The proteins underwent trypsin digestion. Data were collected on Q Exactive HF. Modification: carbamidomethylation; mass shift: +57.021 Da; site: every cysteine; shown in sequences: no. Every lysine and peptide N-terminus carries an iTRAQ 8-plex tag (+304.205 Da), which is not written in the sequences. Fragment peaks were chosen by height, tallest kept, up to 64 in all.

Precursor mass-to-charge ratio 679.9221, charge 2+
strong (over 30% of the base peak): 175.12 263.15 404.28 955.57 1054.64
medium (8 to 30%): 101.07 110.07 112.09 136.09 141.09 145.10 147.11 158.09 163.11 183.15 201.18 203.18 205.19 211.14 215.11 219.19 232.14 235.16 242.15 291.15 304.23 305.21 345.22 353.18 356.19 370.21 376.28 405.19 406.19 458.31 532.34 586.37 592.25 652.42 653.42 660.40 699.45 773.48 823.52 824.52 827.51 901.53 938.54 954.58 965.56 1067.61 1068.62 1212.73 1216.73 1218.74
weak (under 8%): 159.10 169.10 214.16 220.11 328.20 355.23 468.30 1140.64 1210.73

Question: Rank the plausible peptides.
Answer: VQQIQLLGR, 99%

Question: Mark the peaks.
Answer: [(175.12, "y(1)"), (232.14, "y(2)"), (345.22, "y(3)"), (458.31, "y(4)"), (586.37, "y(5)"), (699.45, "y(6)"), (827.51, "y(7)"), (955.57, "y(8)"), (404.28, "b(1)"), (532.34, "b(2)"), (660.40, "b(3)"), (773.48, "b(4)"), (901.53, "b(5)"), (158.09, "y(1)-NH3"), (215.11, "y(2)-NH3"), (328.20, "y(3)-NH3"), (938.54, "y(8)-NH3"), (376.28, "a(1)"), (355.23, "int. IQL"), (370.21, "int. QQI"), (101.07, "immonium Q"), (112.09, "immonium R-NH3")]

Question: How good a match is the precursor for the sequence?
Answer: Taking 679.9247 as the calculated m/z, the error equals -3.8 ppm.

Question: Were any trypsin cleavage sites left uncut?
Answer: Zero.

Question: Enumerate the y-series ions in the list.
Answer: y1, y2, y3, y4, y5, y6, y7 and y8.

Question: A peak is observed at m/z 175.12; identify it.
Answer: m/z 175.12 corresponds to y(1), i.e. the last residue (R), charge 1+.